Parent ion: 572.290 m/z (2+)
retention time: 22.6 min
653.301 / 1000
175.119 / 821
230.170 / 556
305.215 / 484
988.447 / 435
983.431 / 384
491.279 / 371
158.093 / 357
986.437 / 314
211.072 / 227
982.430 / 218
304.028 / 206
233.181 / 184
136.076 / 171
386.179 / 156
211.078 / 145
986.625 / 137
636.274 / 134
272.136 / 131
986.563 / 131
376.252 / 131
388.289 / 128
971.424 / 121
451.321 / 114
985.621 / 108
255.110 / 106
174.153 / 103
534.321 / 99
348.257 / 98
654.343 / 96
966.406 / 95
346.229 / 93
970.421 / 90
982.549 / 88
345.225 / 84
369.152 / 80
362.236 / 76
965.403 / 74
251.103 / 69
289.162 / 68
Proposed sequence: [TMTpro]-ADYSNNR (prob. 99%)
Bonds covered: 5 of 6
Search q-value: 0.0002
Protein match: Beta-glucuronidase (Gusb, P06760)
Neutral mass: 1142.565 Da
Ions assigned: y5 653.301, y1 175.119, intact tag 305.215, b2 491.279, y1-NH3 158.093, Y immonium 136.076, y3-NH3 386.179, y5-NH3 636.274, y2-NH3 272.136, b1 376.252, a1 348.257, b3 654.343, int. YS 251.103, y2 289.162

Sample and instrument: Sample origin: Rattus norvegicus. Sample details: strain: Wistar (RjHan:WI), male; material: liver; fraction: 1. The proteins were cleaved with trypsin. Instrument = Q Exactive HF; fragmentation = HCD.